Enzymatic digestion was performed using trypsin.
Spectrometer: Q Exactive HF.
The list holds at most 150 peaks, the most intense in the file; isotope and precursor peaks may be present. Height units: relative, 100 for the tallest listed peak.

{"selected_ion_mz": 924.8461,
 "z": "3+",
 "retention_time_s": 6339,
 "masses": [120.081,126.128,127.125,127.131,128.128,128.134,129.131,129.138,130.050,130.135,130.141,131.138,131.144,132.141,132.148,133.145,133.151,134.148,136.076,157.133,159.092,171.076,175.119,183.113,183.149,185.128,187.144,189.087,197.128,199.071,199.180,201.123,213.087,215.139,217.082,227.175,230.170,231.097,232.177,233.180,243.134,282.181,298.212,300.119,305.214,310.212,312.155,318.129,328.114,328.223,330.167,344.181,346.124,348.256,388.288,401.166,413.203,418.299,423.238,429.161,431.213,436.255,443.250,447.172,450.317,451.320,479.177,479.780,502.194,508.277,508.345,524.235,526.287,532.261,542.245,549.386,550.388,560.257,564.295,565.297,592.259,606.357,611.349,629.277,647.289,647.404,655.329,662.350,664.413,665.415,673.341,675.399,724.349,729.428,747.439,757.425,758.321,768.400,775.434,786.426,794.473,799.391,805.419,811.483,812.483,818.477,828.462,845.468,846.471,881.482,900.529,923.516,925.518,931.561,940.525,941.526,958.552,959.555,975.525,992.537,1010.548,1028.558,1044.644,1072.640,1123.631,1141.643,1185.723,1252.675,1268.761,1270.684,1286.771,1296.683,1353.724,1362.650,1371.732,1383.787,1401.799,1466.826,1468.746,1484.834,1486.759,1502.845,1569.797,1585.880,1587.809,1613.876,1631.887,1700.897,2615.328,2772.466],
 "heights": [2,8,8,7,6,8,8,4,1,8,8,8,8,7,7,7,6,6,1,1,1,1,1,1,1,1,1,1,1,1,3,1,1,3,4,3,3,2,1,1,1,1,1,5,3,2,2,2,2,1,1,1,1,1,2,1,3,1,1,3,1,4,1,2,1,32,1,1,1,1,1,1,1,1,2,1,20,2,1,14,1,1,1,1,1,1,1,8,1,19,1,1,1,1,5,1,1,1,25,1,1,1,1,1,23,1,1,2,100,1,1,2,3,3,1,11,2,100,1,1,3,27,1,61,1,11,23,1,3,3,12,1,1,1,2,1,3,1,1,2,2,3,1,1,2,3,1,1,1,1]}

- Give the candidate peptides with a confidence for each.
  (tmtpro)-MEPIAIIITDTEISEFDVK(tmtpro) [very high, 99%]

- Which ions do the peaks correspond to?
  m/z 120.081: imm F
m/z 126.128: tag reporter
m/z 127.125: tag reporter
m/z 127.131: tag reporter
m/z 128.128: tag reporter
m/z 128.134: tag reporter
m/z 129.131: tag reporter
m/z 129.138: tag reporter
m/z 130.135: tag reporter
m/z 130.141: tag reporter
m/z 131.138: tag reporter
m/z 131.144: tag reporter
m/z 132.141: tag reporter
m/z 132.148: tag reporter
m/z 133.145: tag reporter
m/z 133.151: tag reporter
m/z 134.148: tag reporter
m/z 157.133: int. IA-CO
m/z 183.113: int. IS-H2O
m/z 185.128: int. IA
m/z 187.144: int. IT-CO
m/z 189.087: int. TD-CO
m/z 197.128: int. IT-H2O
m/z 199.071: int. TD-H2O
m/z 199.180: int. II-CO
m/z 201.123: int. IS
m/z 213.087: int. TE-H2O
m/z 215.139: int. IT
m/z 217.082: int. TD
m/z 227.175: int. II
m/z 231.097: int. TE
m/z 243.134: int. EI
m/z 282.181: int. PIA
m/z 298.212: int. IAI
m/z 300.119: int. TDT-H2O
m/z 305.214: intact tag
m/z 310.212: int. IIT-H2O
m/z 312.155: int. ITD-H2O
m/z 318.129: int. TDT
m/z 328.114: int. DTE-H2O
m/z 328.223: int. IIT
m/z 330.167: int. ITD
m/z 344.181: int. TEI
m/z 346.124: int. DTE
m/z 431.213: int. ITDT
m/z 436.255: b1
m/z 443.250: int. IITD
m/z 447.172: int. TDTE
m/z 451.320: y1
m/z 479.177: int. SEFD
m/z 508.345: int. PIAII
m/z 550.388: y2
m/z 565.297: b2
m/z 647.404: y3-H2O
m/z 662.350: b3
m/z 665.415: y3
m/z 747.439: a4
m/z 757.425: b4-H2O
m/z 775.434: b4
m/z 794.473: y4-H2O
m/z 812.483: y4
m/z 818.477: a5
m/z 828.462: b5-H2O
m/z 846.471: b5
m/z 931.561: a6
m/z 941.526: y5
m/z 959.555: b6
m/z 1010.548: y6-H2O
m/z 1028.558: y6
m/z 1044.644: a7
m/z 1072.640: b7
m/z 1123.631: y7-H2O
m/z 1141.643: y7
m/z 1185.723: b8
m/z 1252.675: y8-H2O
m/z 1268.761: b9-H2O
m/z 1270.684: y8
m/z 1286.771: b9
m/z 1353.724: y9-H2O
m/z 1371.732: y9
m/z 1383.787: b10-H2O
m/z 1401.799: b10
m/z 1468.746: y10-H2O
m/z 1484.834: b11-H2O
m/z 1486.759: y10
m/z 1502.845: b11
m/z 1569.797: y11-H2O
m/z 1587.809: y11
m/z 1613.876: b12-H2O
m/z 1631.887: b12
m/z 1700.897: y12

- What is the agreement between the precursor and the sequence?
  Expected m/z 924.8461; deviation 0.0 ppm.